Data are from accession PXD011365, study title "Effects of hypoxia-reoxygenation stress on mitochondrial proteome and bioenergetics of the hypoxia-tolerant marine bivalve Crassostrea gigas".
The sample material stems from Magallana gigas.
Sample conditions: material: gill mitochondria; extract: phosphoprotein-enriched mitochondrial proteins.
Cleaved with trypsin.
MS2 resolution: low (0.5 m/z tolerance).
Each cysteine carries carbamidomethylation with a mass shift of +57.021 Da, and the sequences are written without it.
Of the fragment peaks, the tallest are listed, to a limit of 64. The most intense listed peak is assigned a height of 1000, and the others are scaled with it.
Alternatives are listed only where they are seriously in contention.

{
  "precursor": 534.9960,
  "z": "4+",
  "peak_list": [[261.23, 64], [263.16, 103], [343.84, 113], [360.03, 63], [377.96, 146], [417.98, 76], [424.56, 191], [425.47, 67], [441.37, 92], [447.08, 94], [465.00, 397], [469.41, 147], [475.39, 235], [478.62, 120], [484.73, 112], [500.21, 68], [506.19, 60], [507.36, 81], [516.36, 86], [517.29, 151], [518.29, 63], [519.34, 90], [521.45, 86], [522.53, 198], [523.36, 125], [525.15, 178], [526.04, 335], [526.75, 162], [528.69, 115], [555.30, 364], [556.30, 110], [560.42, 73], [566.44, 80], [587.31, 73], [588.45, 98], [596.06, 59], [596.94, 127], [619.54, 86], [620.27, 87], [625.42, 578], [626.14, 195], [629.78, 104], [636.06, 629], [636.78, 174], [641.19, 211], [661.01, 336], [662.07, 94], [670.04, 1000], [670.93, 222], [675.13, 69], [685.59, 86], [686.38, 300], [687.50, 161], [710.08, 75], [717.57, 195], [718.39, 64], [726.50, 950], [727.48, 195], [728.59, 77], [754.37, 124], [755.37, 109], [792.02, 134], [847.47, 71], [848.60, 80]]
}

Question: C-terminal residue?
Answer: K (lysine).

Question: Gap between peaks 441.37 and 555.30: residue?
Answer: Subtraction gives 113.93, which matches the residue mass of asparagine (N) (114.04).

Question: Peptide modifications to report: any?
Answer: No reportable modification.

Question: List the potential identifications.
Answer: DTDLDKSHHDSSLMNFFK (confidence 0.99)

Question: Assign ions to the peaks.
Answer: y3 at 441.37, y4 at 555.30, y5 at 686.38, y5^2+ at 343.84, b9^2+ at 525.15, b12^2+ at 670.04, b13^2+ at 726.50, b14^2+ at 792.02, b12-18^2+ at 661.01, y4 isotope at 556.30, y5 isotope at 687.50

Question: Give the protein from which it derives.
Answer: non-specific serine/threonine protein kinase (A0A8W8IFC9), residues 934 to 951 (other genes whose proteins hold it: 1).

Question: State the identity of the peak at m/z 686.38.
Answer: m/z 686.38 is due to y5, that is, the last 5 residues (MNFFK), charge 1+.

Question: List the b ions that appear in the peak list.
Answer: b9, b12, b13 and b14.